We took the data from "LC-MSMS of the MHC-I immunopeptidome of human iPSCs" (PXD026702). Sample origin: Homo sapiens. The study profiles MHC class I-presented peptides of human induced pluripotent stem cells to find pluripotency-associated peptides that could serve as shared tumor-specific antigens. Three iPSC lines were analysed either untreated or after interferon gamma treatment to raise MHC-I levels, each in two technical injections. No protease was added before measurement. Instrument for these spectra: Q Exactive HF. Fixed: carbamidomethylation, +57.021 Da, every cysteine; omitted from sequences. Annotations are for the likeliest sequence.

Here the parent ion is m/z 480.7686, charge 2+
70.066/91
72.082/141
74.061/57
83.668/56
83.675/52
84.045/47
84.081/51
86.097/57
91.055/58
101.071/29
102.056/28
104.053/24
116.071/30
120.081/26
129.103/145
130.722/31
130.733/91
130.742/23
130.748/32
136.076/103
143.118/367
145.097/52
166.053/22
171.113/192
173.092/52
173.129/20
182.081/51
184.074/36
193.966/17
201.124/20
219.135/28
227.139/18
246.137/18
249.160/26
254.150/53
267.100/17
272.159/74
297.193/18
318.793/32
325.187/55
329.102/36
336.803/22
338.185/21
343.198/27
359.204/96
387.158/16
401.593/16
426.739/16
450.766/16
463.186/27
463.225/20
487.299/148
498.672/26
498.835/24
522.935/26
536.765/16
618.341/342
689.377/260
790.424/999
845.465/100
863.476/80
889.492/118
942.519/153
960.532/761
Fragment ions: 70.07 immonium P, 72.08 immonium V, 74.06 immonium T, 84.08 immonium K-NH3, 104.05 immonium M, 116.07 y1, 143.12 a2, 145.10 TA-CO internal, 171.11 b2, 173.09 TA internal, 173.13 VT-CO internal, 201.12 VT internal, 254.15 b3-H2O, 272.16 b3, 325.19 b4-H2O, 343.20 b4, 359.20 y3, 487.30 y4, 618.34 y5, 790.42 y7, 845.47 b8, 889.49 y8, 960.53 prec
Top hit: AVTAMKSRP
Certainty: 99%
Modifications: none | Calculated mass: 959.5222 Da | Matched intensity: 68% | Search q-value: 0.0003 | From protein: HIG1 domain family member 2A, mitochondrial (HIGD2A, Q9BW72) | Location: 98-106 | Measured neutral mass: 959.523 Da | Residues the ladder does not order: S7-R8